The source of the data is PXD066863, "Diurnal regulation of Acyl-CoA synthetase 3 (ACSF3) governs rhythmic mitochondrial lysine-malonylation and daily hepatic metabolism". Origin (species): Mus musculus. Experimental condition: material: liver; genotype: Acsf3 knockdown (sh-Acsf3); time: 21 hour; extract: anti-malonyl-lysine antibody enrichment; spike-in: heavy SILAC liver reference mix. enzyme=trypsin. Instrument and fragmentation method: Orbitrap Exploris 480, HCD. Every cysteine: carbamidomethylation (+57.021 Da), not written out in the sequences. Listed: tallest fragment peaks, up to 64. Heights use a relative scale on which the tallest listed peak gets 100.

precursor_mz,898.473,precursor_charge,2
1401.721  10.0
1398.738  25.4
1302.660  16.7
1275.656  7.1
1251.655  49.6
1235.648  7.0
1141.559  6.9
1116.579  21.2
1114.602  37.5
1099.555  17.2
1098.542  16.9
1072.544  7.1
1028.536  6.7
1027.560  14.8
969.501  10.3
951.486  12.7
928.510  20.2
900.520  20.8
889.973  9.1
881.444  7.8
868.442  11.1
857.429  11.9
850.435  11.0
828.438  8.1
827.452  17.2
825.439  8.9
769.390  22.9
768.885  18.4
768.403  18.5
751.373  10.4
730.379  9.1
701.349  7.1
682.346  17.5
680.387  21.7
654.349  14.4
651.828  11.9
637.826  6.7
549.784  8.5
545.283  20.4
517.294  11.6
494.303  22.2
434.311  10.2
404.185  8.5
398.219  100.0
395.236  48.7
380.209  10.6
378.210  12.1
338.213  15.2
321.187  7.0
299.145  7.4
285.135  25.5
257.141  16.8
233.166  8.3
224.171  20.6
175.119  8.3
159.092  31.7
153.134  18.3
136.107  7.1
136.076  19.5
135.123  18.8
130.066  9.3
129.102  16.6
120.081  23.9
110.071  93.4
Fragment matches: 153.13 -> y1, 224.17 -> y2, 338.21 -> y3, 395.24 -> y4, 494.30 -> y5, 680.39 -> y6, 827.45 -> y7, 928.51 -> y8, 1027.56 -> y9, 1114.60 -> y10, 1251.66 -> y11, 1398.74 -> y12, 768.40 -> y13++, 398.22 -> b3, 545.28 -> b4, 682.35 -> b5, 769.39 -> b6, 868.44 -> b7, 969.50 -> b8, 1116.58 -> b9, 1302.66 -> b10, 651.83 -> b10++, 1401.72 -> b11, 701.35 -> b11++, 135.12 -> y1-H2O, 136.11 -> y1-NH3, 321.19 -> y3-NH3, 378.21 -> y4-NH3, 380.21 -> b3-H2O, 751.37 -> b6-H2O, 850.44 -> b7-H2O, 951.49 -> b8-H2O, 1098.54 -> b9-H2O, 549.78 -> b9-H2O++, 233.17 -> a2, 517.29 -> a4, 654.35 -> a5, 889.97 -> p-NH3++, 257.14 -> int HF-CO, 285.14 -> int HF, 110.07 -> immonium H, 120.08 -> immonium F, 159.09 -> immonium W
Suggested sequence: FLHFHSVTFWVGNAK(+6.02)
Conf.: 99%
Lower-ranked matches: n/a
PTMs: a heavy SILAC label on K15; Elemental formula: C82[13C]6H120N22O19; Explained intensity: 81%; Bonds covered: 13 of 14; Protein match: 4-hydroxyphenylpyruvate dioxygenase (Hpd, P49429); Neutral mass: 1794.931 Da